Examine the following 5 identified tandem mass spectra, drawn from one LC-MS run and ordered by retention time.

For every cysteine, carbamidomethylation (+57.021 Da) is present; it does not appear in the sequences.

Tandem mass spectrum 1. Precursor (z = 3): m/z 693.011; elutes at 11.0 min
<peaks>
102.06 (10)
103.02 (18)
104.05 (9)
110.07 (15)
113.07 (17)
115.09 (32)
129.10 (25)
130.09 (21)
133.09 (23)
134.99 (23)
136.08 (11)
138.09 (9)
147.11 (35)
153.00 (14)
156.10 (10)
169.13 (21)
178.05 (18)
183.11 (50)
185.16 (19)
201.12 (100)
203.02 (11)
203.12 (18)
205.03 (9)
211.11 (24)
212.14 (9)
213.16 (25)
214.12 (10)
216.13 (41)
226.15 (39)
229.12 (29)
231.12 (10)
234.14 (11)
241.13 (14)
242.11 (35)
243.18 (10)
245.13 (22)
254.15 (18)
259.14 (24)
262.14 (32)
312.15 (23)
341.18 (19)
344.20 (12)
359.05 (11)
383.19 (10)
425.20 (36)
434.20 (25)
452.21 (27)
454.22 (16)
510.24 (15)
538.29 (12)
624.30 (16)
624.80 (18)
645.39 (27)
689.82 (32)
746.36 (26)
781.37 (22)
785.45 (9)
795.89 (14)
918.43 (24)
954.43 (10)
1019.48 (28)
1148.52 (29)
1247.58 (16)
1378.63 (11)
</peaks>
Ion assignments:
102.06  a1
104.05  immonium M
110.07  immonium H
129.10  y1-H2O
130.09  y1-NH3
136.08  immonium Y
147.11  y1
185.16  internal-VL-CO
201.12  a2
203.12  internal-MV-CO
211.11  b2-H2O
213.16  internal-VL
229.12  b2
231.12  internal-MV
241.13  internal-TR[+0.9840]-H2O
245.13  internal-LM
259.14  internal-TR[+0.9840]
262.14  y2
312.15  b3-H2O
344.20  internal-VLM
425.20  y3
510.24  y8 2+
538.29  y4
624.30  y10 2+
624.80  y10 2+ 13C
689.82  y11 2+
746.36  y12 2+
781.37  y6
795.89  y13 2+
918.43  y7
1019.48  y8
1148.52  y9
1247.58  y10
1378.63  y11
Shortlist: {"EVTR[+0.9840]VLMVETHNEIYDK": 0.99}

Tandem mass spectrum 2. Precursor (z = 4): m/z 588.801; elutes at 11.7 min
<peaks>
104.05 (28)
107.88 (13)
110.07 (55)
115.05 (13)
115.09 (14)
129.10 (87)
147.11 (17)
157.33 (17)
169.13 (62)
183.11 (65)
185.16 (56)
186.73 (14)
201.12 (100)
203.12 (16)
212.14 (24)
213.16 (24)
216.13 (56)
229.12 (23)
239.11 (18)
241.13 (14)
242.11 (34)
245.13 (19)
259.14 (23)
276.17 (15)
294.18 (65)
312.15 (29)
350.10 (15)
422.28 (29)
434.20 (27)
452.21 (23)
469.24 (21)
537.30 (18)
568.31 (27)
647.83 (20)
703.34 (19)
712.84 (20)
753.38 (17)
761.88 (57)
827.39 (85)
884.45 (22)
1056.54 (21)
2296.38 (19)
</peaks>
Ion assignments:
104.05  immonium M
110.07  immonium H
129.10  y1-H2O
147.11  y1
185.16  internal-VL-CO
201.12  a2
213.16  internal-VL
229.12  b2
239.11  internal-TH
241.13  internal-TR[+0.9840]-H2O
245.13  internal-LM
259.14  internal-TR[+0.9840]
276.17  y2-H2O
294.18  y2
312.15  b3-H2O
422.28  y3
469.24  b4-H2O
537.30  y4
568.31  b5-H2O
703.34  y11-H2O 2+
761.88  y12 2+
827.39  y13 2+
1056.54  y8
Shortlist: {"EVTR[+0.9840]VLMVETHNEIYDKFK": 0.99}

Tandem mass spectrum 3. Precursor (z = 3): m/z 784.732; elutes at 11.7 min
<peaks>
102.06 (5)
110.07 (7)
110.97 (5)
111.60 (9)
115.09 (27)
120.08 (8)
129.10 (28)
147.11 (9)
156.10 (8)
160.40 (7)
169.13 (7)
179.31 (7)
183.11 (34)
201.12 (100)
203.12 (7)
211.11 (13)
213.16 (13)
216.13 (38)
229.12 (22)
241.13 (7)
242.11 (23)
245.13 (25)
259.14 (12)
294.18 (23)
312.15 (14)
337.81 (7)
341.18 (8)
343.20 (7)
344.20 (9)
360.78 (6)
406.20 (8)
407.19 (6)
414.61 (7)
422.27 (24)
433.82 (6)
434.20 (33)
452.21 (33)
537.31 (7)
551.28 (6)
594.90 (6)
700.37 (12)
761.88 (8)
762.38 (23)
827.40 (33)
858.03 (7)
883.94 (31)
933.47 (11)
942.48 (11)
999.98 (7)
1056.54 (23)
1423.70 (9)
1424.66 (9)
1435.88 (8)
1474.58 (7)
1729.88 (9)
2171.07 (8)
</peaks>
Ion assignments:
102.06  a1
110.07  immonium H
120.08  immonium F
129.10  y1-H2O
147.11  y1
201.12  a2
211.11  b2-H2O
213.16  internal-VL
229.12  b2
241.13  internal-TR[+0.9840]-H2O
245.13  internal-LM
259.14  internal-TR[+0.9840]
294.18  y2
312.15  b3-H2O
344.20  internal-VLM
407.19  internal-YDK
422.27  y3
537.31  y4
700.37  y5
761.88  y12 2+
827.40  y13 2+
883.94  y14 2+
933.47  y15 2+
942.48  y7
1056.54  y8
1423.70  y11
Shortlist: {"EVTR[+0.9840]VLMVETHNEIYDKFK": 0.98}

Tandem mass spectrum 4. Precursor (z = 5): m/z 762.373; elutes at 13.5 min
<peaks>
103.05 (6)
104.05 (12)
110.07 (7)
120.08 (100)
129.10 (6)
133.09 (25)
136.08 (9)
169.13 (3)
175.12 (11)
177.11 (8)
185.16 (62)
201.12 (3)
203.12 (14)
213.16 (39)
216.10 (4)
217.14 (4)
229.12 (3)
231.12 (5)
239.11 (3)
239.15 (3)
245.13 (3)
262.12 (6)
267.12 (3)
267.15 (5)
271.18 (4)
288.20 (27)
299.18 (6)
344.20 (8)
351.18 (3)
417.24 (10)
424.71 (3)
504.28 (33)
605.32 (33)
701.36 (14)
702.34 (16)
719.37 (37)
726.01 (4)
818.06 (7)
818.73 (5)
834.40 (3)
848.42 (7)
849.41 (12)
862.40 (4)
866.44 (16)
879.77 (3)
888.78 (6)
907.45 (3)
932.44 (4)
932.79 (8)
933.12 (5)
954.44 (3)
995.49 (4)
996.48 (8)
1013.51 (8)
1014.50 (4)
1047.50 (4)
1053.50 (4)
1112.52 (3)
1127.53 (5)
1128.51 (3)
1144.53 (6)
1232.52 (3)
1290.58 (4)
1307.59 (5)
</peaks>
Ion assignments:
104.05  immonium M
110.07  immonium H
120.08  immonium F
136.08  immonium Y
175.12  y1
185.16  a2
201.12  internal-SI
203.12  internal-MV-CO
213.16  b2
216.10  internal-QS
217.14  internal-LM-CO
229.12  internal-VE
231.12  internal-MV
239.11  internal-TH
245.13  internal-LM
262.12  internal-FN
271.18  y2-NH3
288.20  y2
344.20  b3
351.18  y6-H2O 2+
417.24  y3
424.71  y7-H2O 2+
504.28  y4
605.32  y5
701.36  y6-H2O
702.34  y6-NH3
719.37  y6
834.40  b21 3+
848.42  y7-H2O
849.41  y7-NH3
866.44  y7
888.78  b22 3+
932.44  b23 3+
995.49  y8-H2O
996.48  y8-NH3
1013.51  y8
1053.50  b9
1127.53  y9-NH3
1144.53  y9
1290.58  y10-NH3
1307.59  y10
Shortlist: {"VLMVETHNEIYDKFKQSTHSIYMFFNTSELR": 0.90}

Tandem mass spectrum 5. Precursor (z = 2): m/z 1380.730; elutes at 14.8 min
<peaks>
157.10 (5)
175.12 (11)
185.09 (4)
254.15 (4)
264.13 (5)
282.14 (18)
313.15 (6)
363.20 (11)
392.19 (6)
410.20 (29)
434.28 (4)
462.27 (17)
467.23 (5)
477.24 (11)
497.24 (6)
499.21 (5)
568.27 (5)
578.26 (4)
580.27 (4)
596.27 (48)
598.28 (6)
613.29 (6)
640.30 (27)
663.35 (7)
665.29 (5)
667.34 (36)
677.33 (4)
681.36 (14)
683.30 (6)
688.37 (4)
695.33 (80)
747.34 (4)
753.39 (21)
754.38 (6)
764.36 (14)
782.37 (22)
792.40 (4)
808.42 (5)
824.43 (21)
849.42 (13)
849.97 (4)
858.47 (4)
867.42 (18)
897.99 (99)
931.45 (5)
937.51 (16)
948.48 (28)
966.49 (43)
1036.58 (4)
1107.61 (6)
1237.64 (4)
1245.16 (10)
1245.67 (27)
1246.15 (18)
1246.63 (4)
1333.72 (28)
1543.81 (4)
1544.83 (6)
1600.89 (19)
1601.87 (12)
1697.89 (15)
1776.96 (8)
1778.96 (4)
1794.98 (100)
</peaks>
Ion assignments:
157.10  internal-SP-CO
175.12  y1
185.09  internal-SP
254.15  b3-H2O
264.13  internal-SPP-H2O
282.14  internal-SPP
313.15  internal-PSQ
363.20  y3
410.20  internal-PPSQ
462.27  internal-PPGPL
467.23  internal-PPSQG
477.24  y4
499.21  internal-PSQGE
596.27  internal-PPSQGE
598.28  internal-PSQGEV
640.30  y5
663.35  b7-H2O
681.36  b7
753.39  y6
824.43  y7
867.42  b9
897.99  y17 2+
937.51  y8
948.48  b10-H2O
966.49  b10
1036.58  y9
1107.61  y10
1245.16  y24 2+
1333.72  y12
1776.96  y17-H2O
1794.98  y17
Shortlist: {"LASPPSQGEVPPGPLPEAVLALYNSTR": 0.99}

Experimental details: The sample was prepared from Homo sapiens. Recombinant LAP of TGF-beta1 incubated with or without PAD2, digested and analysed by LC-MS/MS on a Q Exactive, including inclusion-list targeted MS/MS runs. Proteins were cut into peptides with trypsin. Note that fragmentation was by HCD.